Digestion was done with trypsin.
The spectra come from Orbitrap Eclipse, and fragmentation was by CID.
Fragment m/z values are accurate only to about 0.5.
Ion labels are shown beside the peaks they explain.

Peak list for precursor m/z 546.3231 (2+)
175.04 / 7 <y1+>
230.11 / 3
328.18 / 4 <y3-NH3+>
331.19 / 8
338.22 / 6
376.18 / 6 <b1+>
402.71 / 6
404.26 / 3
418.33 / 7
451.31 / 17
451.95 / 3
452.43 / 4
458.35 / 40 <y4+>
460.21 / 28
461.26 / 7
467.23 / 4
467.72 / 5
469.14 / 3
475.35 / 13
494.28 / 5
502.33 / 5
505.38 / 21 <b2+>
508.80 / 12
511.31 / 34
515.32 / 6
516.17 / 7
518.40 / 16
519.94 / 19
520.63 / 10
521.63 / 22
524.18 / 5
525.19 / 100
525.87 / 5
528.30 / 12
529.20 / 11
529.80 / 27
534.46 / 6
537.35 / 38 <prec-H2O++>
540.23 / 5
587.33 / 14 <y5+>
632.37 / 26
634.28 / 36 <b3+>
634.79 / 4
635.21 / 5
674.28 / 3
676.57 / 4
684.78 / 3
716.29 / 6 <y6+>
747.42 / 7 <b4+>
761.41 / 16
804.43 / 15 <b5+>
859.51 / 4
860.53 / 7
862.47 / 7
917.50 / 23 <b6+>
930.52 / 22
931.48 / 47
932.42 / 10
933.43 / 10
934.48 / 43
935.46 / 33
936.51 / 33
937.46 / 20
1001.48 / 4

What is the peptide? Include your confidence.
(tmtpro)-AEELGLR 0.99

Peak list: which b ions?
b1, b2, b3, b4, b5 and b6.

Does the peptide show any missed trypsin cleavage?
None.